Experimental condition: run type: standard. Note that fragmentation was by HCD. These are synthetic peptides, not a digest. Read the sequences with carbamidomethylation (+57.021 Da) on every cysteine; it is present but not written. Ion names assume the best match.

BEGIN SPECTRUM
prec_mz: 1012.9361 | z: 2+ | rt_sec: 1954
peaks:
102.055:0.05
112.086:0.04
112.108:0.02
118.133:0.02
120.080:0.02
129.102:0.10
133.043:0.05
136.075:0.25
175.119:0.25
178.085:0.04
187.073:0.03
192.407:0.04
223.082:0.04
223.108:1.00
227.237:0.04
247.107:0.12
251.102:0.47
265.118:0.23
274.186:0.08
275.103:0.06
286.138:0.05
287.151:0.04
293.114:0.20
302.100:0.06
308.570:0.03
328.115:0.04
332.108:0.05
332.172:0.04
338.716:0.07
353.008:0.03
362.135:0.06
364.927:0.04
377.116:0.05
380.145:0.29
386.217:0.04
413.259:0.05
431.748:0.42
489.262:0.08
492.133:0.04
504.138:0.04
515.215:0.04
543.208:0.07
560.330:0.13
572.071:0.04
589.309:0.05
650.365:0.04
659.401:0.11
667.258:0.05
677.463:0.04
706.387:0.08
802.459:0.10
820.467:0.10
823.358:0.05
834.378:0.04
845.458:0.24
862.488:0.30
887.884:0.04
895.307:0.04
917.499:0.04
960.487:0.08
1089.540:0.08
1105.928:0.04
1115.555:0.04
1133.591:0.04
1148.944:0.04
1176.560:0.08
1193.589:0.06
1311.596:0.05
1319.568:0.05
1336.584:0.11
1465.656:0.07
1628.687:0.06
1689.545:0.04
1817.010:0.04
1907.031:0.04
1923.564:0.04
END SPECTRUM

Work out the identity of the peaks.
175.119 y(1)+; 274.186 y(2)+; 862.488 y(7)+; 489.262 y(8)++; 1193.589 y(10)+; 823.358 y(13)++; 887.884 y(14)++; 251.102 b(2)+; 380.145 b(3)+; 543.208 b(4)+; 413.259 y(3)-NH3+; 560.330 y(4)-NH3+; 659.401 y(5)-NH3+; 845.458 y(7)-NH3+; 960.487 y(8)-NH3+; 1089.540 y(9)-NH3+; 1176.560 y(10)-NH3+; 1336.584 y(11)-NH3+; 1628.687 y(13)-NH3+; 362.135 b(3)-H2O+; 223.108 a(2)+; 515.215 a(4)+; 187.073 int GE; 265.118 int YE-CO; 275.103 int YE-H2O; 286.138 int GEV; 293.114 int YE; 302.100 int EDG; 332.108 int SED; 102.055 imm(E); 112.086 imm(R-NH3); 120.080 imm(F); 133.043 imm(C(cam)); 136.075 imm(Y)

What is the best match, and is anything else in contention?
SYEYECSEDGEVFRVR
Conf.: 0.99

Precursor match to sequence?
Referenced to the computed m/z of 1012.9364, the error is -0.3 ppm.

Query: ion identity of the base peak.
Peak at m/z 223.108, assigned a(2)+: the first 2 residues (SY), charge 1+, minus CO.

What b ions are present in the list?
b2, b3 and b4.

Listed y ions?
y1, y2, y7, y8, y10, y13 and y14.